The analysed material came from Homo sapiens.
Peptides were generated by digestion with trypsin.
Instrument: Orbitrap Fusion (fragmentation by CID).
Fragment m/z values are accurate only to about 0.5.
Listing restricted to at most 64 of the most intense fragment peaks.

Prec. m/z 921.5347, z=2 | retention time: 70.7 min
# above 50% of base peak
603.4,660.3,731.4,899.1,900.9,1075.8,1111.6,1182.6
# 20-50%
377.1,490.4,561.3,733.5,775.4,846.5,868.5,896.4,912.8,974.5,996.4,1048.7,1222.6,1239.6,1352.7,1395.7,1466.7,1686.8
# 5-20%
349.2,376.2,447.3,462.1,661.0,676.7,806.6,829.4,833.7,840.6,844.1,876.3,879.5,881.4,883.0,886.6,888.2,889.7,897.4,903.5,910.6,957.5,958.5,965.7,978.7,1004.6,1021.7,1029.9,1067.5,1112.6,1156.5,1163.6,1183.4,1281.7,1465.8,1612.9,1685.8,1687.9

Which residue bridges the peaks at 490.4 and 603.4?
The residue matching the gap of 113.0 is leucine or isoleucine (L/I), residue mass 113.1.

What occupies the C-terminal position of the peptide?
Lysine, i.e. K.

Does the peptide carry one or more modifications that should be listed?
Yes. Modification entry: a TMT 6/10/11-plex tag on the N-terminus and a TMT 6/10/11-plex tag on K12.

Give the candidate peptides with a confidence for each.
* (+229.16)-FLLQHQADVNAK(+229.16) [0.99]

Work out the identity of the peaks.
a1 at 349.2; y1 at 376.2; b1 at 377.1; y2 at 447.3; b2 at 490.4; y3 at 561.3; b3 at 603.4; y4 at 660.3; b4 at 731.4; y11 2+ at 733.5; y5 at 775.4; y6-NH3 at 829.4; y6 at 846.5; b5 at 868.5; prec-H2O 2+ at 912.8; y7 at 974.5; b6 at 996.4; b7 at 1067.5; y8 at 1111.6; y8 M+1 at 1112.6; b8 at 1182.6; y9-NH3 at 1222.6; y9 at 1239.6; b9 at 1281.7; y10 at 1352.7; b10 at 1395.7; y11 at 1465.8; b11 at 1466.7

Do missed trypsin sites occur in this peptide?
No, none.

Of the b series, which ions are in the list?
b1, b2, b3, b4, b5, b6, b7, b8, b9, b10 and b11.